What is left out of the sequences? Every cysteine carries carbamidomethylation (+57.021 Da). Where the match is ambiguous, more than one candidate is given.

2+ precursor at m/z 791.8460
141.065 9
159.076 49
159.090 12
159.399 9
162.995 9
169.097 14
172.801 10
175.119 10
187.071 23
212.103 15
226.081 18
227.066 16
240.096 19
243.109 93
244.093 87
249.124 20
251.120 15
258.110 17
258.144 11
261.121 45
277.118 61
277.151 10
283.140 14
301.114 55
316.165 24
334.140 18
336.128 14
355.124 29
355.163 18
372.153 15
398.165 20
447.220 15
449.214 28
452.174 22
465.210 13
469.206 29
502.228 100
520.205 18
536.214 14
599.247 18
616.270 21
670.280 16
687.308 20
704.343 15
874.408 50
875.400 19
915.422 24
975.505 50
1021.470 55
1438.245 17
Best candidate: DANPAFADLMFEQN (confidence 99%)
Precursor error: +0.3 ppm
Explained intensity: 56%
Cleavages seen: 8 of 13
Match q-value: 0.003
Species: Bdellovibrio bacteriovorus
Specificity: one end was not made by the enzyme
Stretches of unproven order: D1-A2, D8-L9, M10-E12, Q13-N14
Assignments:
* 261.121 = y2
* 187.071 = b2
* 301.114 = b3
* 398.165 = b4
* 469.206 = b5
* 616.270 = b6
* 687.308 = b7
* 915.422 = b9
* 243.109 = y2-H2O
* 244.093 = y2-NH3
* 372.153 = y3-H2O
* 520.205 = y4-NH3
* 452.174 = b5-NH3
* 599.247 = b6-NH3
* 670.280 = b7-NH3
* 159.076 = a2
* 283.140 = internal ANP
* 316.165 = internal PAF
* 334.140 = internal FAD
* 447.220 = internal FADL
* 502.228 = internal PAFAD
* 536.214 = internal MFEQ

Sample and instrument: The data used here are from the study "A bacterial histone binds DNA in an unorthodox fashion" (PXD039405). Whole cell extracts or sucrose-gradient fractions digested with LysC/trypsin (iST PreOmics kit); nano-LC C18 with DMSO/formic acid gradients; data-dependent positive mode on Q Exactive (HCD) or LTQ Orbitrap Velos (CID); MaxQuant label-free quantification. Sample conditions: organism: Bdellovibrio bacteriovorus; material: cells; extract: whole cell extract; method: Q Exactive, HCD, 120 min gradient. Digested with trypsin. The experiment used HCD for fragmentation.